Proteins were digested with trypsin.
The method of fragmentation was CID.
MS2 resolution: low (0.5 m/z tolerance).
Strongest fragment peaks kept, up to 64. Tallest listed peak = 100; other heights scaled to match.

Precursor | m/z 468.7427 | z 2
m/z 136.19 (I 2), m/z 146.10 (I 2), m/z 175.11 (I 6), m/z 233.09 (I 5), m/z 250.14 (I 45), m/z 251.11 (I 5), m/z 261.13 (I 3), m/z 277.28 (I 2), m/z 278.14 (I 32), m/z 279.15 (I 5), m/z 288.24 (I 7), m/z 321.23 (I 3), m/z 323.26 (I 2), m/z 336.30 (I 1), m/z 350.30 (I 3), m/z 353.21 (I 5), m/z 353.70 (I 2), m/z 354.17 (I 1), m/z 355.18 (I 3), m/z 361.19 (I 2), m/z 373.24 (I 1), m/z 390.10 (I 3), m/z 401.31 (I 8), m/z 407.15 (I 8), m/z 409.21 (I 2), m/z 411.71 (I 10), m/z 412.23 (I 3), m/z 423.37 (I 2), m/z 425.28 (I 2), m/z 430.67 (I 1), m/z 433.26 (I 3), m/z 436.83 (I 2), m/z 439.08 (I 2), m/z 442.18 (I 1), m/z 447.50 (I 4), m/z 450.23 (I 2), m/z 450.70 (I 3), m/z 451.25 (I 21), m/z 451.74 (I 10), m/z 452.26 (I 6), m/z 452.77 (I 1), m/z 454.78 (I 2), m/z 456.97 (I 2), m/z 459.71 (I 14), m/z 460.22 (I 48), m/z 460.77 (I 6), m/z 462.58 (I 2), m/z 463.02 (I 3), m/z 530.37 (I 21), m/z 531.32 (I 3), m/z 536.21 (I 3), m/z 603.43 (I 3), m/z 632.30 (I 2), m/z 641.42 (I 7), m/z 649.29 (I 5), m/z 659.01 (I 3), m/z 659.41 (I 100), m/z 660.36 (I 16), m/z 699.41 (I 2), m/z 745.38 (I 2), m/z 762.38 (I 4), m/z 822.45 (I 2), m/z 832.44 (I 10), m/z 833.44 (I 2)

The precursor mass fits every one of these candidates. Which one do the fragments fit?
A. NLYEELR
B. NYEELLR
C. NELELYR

Option B. Matched b and y ions by option: 7 for A, 12 for B and 5 for C.

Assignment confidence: confident, 99%
Peak labels:
136.19: imm Y
175.11: y1
250.14: a2
261.13: b2-17
278.14: b2
288.24: y2
390.10: b3-17
401.31: y3
407.15: b3
411.71: y6(2+)
460.22: parent-18(2+)
530.37: y4
531.32: y4 iso1
536.21: b4
641.42: y5-18
649.29: b5
659.41: y5
660.36: y5 iso1
762.38: b6